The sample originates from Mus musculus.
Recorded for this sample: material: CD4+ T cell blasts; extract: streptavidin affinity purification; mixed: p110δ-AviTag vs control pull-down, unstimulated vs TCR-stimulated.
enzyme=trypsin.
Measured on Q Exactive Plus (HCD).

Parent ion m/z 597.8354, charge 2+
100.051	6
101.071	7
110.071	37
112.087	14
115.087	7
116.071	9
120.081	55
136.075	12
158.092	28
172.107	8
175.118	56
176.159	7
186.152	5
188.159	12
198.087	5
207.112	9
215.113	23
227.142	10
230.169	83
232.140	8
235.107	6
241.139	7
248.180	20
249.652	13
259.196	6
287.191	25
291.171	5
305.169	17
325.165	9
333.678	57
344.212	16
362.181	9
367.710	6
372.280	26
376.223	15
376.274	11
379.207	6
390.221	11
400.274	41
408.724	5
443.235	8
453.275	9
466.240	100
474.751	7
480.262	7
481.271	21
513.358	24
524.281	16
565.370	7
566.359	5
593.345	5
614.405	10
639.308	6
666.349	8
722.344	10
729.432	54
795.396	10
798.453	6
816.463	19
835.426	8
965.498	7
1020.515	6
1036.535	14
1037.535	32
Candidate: [TMT6plex]-GIITDSFGR (0.95)
Theoretical neutral mass: 1193.6607 Da | Order taken from the database: none
What each peak is: 466.240 is y4, 230.169 is cleaved tag, 175.118 is y1, 120.081 is F immonium, 729.432 is b5, 400.274 is b2, 158.092 is y1-NH3, 372.280 is a2, 287.191 is b1, 513.358 is b3, 215.113 is y2-NH3, 816.463 is b6, 112.087 is R-NH3 immonium, 614.405 is b4, 795.396 is y7, 362.181 is y3-NH3, 207.112 is internal SF-CO, 232.140 is y2, 798.453 is b6-H2O, 379.207 is y3, 259.196 is a1, 235.107 is internal SF